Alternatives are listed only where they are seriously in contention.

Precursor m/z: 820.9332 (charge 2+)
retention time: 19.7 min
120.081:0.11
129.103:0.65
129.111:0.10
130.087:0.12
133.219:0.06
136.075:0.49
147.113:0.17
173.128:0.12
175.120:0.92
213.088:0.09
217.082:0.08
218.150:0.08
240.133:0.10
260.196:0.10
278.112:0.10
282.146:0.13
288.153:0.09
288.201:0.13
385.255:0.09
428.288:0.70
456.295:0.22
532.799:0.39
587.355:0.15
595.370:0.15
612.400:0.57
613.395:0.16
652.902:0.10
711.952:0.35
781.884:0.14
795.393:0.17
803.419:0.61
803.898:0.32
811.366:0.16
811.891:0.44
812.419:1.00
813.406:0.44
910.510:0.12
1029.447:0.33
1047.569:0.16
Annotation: y1 (175.120), y2 (288.201), y3 (385.255), y4 (456.295), y5 (612.400), y9^2 (532.799), b9 (1029.447), y5-NH3 (595.370), y8-NH3 (910.510), y9-NH3 (1047.569), parent-NH3^2 (812.419), internal-YN (278.112), immonium Y (136.075)
Possible peptides:
* GLYNEHTVDRAPLR, probability 0.90
Mods: none | Elemental formula: C71H113N23O22 | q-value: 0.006 | From protein: RNA demethylase ALKBH5 (ALKBH5, Q6P6C2) | Species: Homo sapiens | Order taken from the database: G1-E5, H6-D9

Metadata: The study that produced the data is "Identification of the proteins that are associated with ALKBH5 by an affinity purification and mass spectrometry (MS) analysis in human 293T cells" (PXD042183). The material is from Homo sapiens. Sample conditions: strain: HEK293T; material: nuclear extract; genotype: overexpression of HA-tagged ALKBH5; treatment: anti-HA affinity purification (bait HA-ALKBH5); medium: DMEM with 10% fetal bovine serum; extract: anti-HA immunoprecipitate, in-gel. Digestion protease: trypsin. The instrument was Q Exactive, and the fragmentation method was HCD.